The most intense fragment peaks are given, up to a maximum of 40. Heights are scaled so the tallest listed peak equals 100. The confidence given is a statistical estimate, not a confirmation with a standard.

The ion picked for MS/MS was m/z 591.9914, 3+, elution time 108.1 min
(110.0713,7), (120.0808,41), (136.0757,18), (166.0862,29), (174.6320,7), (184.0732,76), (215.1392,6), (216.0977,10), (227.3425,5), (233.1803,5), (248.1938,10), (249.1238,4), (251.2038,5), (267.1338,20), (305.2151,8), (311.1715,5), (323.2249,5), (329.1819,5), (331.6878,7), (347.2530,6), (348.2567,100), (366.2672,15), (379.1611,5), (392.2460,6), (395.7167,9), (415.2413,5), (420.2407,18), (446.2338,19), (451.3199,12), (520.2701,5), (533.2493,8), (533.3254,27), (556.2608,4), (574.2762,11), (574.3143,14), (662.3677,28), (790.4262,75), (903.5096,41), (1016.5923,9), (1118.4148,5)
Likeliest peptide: [+304.2071]-DLEQILSQYITF
Chance of being right: 0.99
Not ruled out: none close
PTMs: a TMTpro tag on the N-terminus | Calculated monoisotopic mass: 1772.9521 Da | Precursor mass error: +0.1 ppm | Backbone bonds with an ion: 8 of 11 | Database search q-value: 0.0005 | Measured neutral mass: 1772.952 Da
Annotated peaks: 166.09 y1; 267.13 y2; 420.24 b1; 533.33 b2; 662.37 b3; 790.43 b4; 903.51 b5; 1016.59 b6; 249.12 y2-H2O; 392.25 a1; 215.14 int IT; 216.10 int SQ; 311.17 int LSQ-H2O; 329.18 int LSQ; 379.16 int SQY; 120.08 F immonium; 136.08 Y immonium; 305.22 tag ion

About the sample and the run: Organism(s): Rattus norvegicus. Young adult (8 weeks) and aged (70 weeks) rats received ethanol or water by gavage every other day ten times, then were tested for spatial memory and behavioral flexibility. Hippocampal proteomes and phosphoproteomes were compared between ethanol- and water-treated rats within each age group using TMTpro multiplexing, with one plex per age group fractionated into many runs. Recorded for this sample: material: hippocampus; time: aged (70 weeks old at start); tmt mix: ethanol gavage and water gavage rats; fraction: 10. Digestion protease: trypsin. Data were collected on Q Exactive HF.